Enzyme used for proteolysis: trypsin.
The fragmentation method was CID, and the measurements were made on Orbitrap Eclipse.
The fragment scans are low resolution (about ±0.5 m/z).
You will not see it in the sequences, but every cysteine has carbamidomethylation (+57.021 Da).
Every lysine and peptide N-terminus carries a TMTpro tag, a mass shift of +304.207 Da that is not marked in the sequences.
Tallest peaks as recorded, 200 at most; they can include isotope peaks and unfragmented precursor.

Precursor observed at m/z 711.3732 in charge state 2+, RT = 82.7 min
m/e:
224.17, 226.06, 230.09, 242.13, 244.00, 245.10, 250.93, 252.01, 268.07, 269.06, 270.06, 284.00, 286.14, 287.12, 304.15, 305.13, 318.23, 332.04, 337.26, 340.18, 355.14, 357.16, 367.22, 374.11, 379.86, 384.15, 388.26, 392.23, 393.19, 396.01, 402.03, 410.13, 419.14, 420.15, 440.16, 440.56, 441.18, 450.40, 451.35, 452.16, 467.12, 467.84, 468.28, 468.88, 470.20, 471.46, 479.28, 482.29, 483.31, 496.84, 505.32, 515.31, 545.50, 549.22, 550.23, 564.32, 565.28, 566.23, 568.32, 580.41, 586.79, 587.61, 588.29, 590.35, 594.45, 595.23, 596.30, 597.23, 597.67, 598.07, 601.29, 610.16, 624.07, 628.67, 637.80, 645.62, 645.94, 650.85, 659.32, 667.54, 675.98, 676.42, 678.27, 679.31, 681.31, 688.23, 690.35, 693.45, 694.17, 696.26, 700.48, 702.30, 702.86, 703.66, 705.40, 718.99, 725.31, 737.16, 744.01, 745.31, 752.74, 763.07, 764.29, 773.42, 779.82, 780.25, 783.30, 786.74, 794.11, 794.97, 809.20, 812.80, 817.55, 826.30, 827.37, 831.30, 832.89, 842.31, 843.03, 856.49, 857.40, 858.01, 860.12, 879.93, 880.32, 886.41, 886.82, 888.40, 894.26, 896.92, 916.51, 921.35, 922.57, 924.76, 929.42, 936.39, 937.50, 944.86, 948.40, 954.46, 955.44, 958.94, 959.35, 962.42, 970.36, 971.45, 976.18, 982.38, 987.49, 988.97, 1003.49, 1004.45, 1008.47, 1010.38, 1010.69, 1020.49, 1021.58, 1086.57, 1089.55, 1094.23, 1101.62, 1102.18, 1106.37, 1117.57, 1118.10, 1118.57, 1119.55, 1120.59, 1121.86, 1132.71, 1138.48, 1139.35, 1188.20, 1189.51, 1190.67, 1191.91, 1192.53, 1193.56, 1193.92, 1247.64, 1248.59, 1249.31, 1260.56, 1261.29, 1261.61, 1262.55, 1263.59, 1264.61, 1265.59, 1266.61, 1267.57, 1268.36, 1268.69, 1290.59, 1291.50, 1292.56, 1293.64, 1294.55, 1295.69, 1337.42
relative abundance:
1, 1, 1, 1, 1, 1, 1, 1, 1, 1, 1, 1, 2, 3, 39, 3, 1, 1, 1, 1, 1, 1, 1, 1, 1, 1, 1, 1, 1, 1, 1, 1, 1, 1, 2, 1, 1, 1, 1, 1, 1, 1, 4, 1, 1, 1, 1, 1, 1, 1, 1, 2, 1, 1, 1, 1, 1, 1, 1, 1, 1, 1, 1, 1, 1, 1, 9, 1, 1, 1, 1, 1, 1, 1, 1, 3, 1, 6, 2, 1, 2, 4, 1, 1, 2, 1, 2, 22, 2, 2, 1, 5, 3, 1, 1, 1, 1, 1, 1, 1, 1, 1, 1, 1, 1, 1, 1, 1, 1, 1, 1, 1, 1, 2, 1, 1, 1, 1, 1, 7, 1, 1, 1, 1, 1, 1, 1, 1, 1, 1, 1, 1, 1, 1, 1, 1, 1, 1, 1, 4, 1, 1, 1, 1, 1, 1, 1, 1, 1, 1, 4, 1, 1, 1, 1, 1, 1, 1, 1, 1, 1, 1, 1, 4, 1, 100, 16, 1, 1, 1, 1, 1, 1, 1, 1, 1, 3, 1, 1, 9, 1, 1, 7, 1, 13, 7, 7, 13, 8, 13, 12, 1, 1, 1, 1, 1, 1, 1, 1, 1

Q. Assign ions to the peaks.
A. 287.12 = y2-NH3, 304.15 = y2, 468.28 = b1, 596.30 = b2, 597.23 = b2 isotope, 681.31 = a3, 702.30 = precursor-H2O++, 826.30 = y6, 827.37 = y6 isotope, 856.49 = b4, 857.40 = b4 isotope, 954.46 = y7, 955.44 = y7 isotope, 1003.49 = b5, 1004.45 = b5 isotope, 1118.57 = b6, 1119.55 = b6 isotope, 1247.64 = b7, 1248.59 = b7 isotope

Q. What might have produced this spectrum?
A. YQLFFDER
Estimated confidence: 0.99

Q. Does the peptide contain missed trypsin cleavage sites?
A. No, none.

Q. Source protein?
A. Putative iron binding protein from the HesB_IscA_SufA family (KY5_2146c, A0A291Q6U9), residues 52 to 59 (other genes whose proteins hold it: 1).